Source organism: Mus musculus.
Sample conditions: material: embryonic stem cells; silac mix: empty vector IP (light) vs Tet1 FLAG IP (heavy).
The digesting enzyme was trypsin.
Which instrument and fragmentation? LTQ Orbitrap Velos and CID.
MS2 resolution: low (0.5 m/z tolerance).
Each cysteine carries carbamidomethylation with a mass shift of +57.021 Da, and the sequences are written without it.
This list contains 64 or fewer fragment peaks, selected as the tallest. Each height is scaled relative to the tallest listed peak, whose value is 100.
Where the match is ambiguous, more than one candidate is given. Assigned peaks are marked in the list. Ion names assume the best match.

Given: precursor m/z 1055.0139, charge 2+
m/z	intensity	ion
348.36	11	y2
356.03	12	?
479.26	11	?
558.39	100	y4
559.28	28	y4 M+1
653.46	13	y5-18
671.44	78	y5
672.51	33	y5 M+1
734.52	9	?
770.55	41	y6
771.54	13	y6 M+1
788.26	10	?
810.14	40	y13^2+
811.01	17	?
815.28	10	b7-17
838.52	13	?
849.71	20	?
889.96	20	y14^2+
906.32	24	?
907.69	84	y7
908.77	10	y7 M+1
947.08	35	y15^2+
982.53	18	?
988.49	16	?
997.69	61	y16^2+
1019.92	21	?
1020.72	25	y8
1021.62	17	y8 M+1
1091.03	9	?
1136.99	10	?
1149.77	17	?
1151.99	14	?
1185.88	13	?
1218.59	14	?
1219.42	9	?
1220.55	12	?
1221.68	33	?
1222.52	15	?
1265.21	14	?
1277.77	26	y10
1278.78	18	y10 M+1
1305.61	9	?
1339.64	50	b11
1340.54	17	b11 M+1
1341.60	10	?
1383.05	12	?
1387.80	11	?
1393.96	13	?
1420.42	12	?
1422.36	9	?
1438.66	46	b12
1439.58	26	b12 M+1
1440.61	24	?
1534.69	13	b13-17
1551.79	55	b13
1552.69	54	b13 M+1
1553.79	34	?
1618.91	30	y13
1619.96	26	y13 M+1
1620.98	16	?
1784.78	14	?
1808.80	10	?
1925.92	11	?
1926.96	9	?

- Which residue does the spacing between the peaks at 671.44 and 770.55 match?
  The gap comes to 99.11. The residue that fits is valine (V), residue mass 99.07.

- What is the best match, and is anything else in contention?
  DTNCPEDEQLHVLPLYR(+10) [0.99]

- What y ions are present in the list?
  y2, y4, y5, y6, y7, y8, y10, y13, y14, y15 and y16.

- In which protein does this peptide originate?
  Methylcytosine dioxygenase TET1 (Tet1, Q3URK3), residues 1675 to 1691.

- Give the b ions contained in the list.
  b11, b12 and b13.

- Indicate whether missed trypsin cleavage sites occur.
  None present.